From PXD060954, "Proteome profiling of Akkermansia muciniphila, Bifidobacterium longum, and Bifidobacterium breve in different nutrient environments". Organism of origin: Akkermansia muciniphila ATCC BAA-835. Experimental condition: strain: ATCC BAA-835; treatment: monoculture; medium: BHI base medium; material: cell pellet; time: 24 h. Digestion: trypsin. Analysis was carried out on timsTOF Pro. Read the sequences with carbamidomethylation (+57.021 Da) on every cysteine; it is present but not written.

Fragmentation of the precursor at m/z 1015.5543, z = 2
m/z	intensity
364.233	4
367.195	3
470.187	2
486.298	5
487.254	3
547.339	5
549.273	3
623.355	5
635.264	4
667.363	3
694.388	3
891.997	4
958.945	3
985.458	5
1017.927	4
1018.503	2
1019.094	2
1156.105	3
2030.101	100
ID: HIITVEEPIEFVHPNKK
Est. probability: 60%
What each peak is: 2030.101 precursor, 623.355 y5, 486.298 y4, 364.233 b3